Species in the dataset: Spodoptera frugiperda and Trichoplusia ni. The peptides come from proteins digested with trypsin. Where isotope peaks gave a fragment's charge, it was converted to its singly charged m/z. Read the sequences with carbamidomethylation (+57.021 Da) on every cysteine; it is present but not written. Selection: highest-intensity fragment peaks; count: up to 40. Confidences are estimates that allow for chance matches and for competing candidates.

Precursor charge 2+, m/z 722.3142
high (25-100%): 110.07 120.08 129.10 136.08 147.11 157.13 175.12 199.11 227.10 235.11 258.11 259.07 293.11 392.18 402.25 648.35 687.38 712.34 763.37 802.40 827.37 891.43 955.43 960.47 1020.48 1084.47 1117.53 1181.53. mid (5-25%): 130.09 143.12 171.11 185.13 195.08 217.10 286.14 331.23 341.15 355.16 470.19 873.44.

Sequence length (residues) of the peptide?
Peptide length = 11 residues.

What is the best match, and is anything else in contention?
FDPEQDYM(+15.99)NLR
Match confidence: near certain

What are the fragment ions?
120.08 is immonium F; 136.08 is immonium Y; 175.12 is y1; 235.11 is a2; 355.16 is internal-PEQ; 402.25 is y3; 470.19 is internal-DPEQ; 648.35 is y5-64; 712.34 is y5; 763.37 is y6-64; 827.37 is y6; 891.43 is y7-64; 955.43 is y7; 1020.48 is y8-64; 1084.47 is y8; 1117.53 is y9-64; 1181.53 is y9

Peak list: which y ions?
y1, y3, y5, y6, y7, y8 and y9.

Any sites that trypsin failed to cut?
No missed cleavages.

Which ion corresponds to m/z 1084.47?
m/z: 1084.47 | Ion: y8 | Description: the last 8 residues (EQDYMNLR), charge 1+